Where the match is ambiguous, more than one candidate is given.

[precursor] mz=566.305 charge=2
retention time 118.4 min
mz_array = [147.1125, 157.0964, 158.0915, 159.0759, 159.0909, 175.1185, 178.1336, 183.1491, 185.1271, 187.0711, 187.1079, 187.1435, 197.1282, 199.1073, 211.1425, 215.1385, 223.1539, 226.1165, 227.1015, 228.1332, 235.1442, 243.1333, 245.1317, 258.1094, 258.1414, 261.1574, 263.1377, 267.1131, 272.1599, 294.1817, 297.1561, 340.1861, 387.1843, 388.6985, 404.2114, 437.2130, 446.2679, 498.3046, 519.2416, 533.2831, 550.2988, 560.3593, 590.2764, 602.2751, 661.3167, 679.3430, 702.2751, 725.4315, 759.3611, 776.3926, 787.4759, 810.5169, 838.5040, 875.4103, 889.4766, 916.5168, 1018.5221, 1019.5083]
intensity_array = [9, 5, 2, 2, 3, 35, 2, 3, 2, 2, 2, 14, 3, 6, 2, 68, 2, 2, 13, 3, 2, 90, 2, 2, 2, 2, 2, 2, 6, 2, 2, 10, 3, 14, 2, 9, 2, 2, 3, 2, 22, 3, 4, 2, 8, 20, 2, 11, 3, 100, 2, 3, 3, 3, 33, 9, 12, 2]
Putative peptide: IELPELFDR
Match confidence: 99%
Lower-ranked matches: none
Intensity explained: 77%; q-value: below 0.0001; From protein: Tyrosine--tRNA ligase, mitochondrial (YARS2, Q9Y2Z4); Location: 59-67; Taxon: Homo sapiens; Stretches of unproven order: F7-D8
Fragment ions: y1-NH3 = 158.0915, y1 = 175.1185, internal-LP-CO = 183.1491, internal-PE-CO = 199.1073, internal-LP = 211.1425, a2 = 215.1385, internal-PE = 227.1015, b2 = 243.1333, internal-LF = 261.1574, internal-ELP = 340.1861, y6^2+ = 388.6985, y3 = 437.2130, y4 = 550.2988, y5 = 679.3430, y6-NH3 = 759.3611, y6 = 776.3926, y7 = 889.4766, y8 = 1018.5221

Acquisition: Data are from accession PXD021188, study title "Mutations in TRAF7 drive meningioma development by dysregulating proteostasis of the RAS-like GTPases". The sample derives from Homo sapiens. The study asks how loss of the E3 ubiquitin ligase TRAF7, mutated in meningioma, rewires the proteome of primary meningeal cells. These shotgun proteome runs likely compare TRAF7 knockdown (shTRAF7) with GFP control knockdown (shGFP), in triplicate. Tryptic digests of meningeal cells; about 3 µg peptides on an Ultimate 3000 RSLCnano with in-house C18 column and 140 min gradient, coupled to a Q Exactive HF; data-dependent top-16 acquisition, positive mode, HCD. Conditions of this sample: material: primary meningeal cells; extract: tryptic digest, total proteome. Digestion protease: trypsin. The instrument used was Q Exactive HF.